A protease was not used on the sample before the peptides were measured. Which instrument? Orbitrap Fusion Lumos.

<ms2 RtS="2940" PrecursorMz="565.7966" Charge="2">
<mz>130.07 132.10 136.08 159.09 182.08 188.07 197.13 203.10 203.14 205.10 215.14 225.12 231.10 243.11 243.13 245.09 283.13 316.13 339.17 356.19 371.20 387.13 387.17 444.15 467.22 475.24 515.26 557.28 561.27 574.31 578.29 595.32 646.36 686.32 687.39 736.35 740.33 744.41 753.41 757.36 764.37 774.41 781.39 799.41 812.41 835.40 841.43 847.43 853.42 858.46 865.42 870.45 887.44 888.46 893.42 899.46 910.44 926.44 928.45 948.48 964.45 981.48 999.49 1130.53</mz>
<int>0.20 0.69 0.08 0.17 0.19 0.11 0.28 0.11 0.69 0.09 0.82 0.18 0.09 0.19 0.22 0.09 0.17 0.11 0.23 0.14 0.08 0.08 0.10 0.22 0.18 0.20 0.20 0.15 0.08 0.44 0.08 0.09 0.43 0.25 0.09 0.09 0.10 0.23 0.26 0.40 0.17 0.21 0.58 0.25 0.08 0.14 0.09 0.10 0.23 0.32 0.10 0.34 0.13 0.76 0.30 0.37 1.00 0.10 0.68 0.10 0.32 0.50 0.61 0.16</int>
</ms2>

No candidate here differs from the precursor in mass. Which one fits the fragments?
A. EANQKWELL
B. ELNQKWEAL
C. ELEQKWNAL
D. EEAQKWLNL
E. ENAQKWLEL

Option B.

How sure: confident, 99%
Assignments:
132.10: y1
159.09: immonium W
203.14: y2
215.14: a2
225.12: b2-H2O
243.11: int. NQ
243.13: b2
316.13: int. WE
339.17: b3-H2O
356.19: int. LNQ
371.20: int. NQK
387.17: int. WEA
467.22: b4-H2O
515.26: int. KWEA
557.28: precursor-NH3²⁺
595.32: b5-H2O
646.36: y5
774.41: y6
781.39: b6-H2O
799.41: b6
870.45: y7-H2O
888.46: y7
910.44: b7-H2O
928.45: b7
981.48: b8-H2O
999.49: b8